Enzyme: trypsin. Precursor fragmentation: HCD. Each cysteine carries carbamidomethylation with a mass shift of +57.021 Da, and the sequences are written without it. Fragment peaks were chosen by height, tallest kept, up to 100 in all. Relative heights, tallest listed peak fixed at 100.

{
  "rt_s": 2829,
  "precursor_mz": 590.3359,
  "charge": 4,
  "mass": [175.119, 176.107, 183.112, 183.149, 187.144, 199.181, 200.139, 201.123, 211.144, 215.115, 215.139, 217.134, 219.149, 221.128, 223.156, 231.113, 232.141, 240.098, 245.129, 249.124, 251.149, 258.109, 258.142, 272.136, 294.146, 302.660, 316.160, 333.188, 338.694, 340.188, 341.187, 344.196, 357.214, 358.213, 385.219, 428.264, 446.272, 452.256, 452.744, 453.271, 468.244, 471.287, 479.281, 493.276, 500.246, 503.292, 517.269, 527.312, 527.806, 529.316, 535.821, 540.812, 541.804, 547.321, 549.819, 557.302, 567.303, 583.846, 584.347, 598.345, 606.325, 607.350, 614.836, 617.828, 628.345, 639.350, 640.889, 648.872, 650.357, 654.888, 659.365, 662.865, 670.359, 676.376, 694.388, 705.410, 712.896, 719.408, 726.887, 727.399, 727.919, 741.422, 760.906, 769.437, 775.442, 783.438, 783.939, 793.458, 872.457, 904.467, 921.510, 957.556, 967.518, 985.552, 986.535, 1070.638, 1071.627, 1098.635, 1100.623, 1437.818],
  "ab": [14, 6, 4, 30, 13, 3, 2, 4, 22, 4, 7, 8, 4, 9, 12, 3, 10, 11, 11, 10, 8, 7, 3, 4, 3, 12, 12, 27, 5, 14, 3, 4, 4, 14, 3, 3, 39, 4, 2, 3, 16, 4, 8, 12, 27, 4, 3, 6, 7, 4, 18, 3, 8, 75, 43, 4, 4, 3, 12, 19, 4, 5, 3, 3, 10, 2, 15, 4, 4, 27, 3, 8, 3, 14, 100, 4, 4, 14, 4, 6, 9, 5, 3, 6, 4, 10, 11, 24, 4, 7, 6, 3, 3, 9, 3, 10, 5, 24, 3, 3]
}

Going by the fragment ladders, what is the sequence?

The precursor ion (m/z 590.3359, charge 4+) has a neutral mass of 2357.314 Da.

Start at 19.018 (water plus a proton) and follow the y series from the C-terminus:
y1 175.119: +156.101 = R
y2 232.141: +57.022 = G
y3 333.188: +101.047 = T
y4 446.272: +113.084 = L/I
y5 547.321: +101.049 = T
y6 694.388: +147.067 = F
y7 793.458: +99.070 = V
y8 921.510: +128.052 = Q
The whole peptide (MH+) lies 1436.81 above the last y ion, matching an open gap

b series (read from the N-terminus; start 1.007, a proton):
b2 272.136: +271.129 = tentatively D + R, order unknown
b3 385.219: +113.083 = L/I
b4 500.246: +115.027 = D
b5 628.345: +128.099 = K
b7 872.457: +244.112 = tentatively F + P, or L/I + M, order unknown
b8 985.552: +113.095 = L/I
b9 1098.635: +113.083 = L/I
b ion 1437.818: +339.183 = an open gap

From these steps alone: [271.129 Da]LDK[244.112 Da]LL[339.183 Da]QVFTLTGR. L is written for L/I.

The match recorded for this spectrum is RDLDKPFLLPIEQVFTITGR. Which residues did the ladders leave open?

RD accounts for the 271.129 gap (calc. 271.128).
PF accounts for the 244.112 gap (calc. 244.121).
PIE accounts for the 339.183 gap (calc. 339.179).
Calculated mass 2357.311 Da; observed 2357.314 Da.

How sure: 99%
Fragment annotation:
175.119 y1
183.149 int(LP-CO)
187.144 int(TI-CO)
211.144 int(LP)
215.115 y2-NH3
215.139 int(TI)
217.134 int(PF-CO)
221.128 int(FT-CO)
231.113 int(FT-H2O)
232.141 y2
240.098 int(EQ-H2O)
245.129 int(PF)
249.124 int(FT)
258.109 int(EQ)
272.136 b2
316.160 y3-NH3
333.188 y3
338.694 y6-H2O++
340.188 int(PIE)
357.214 int(LDK)
358.213 int(PFL)
385.219 b3
428.264 y4-H2O
446.272 y4
452.256 y8-H2O++
452.744 y8-NH3++
453.271 int(LPIE)
468.244 int(PIEQ)
493.276 b8++
500.246 b4
517.269 y9-NH3++
540.812 b9-H2O++
547.321 y5
549.819 b9++
598.345 b10++
628.345 b5
654.888 b11++
676.376 y6-H2O
694.388 y6
719.408 b12++
775.442 y7-H2O
783.438 b13++
783.939 b13++ isotope
793.458 y7
872.457 b7
921.510 y8
957.556 a8
985.552 b8
1070.638 a9
1098.635 b9
1437.818 b12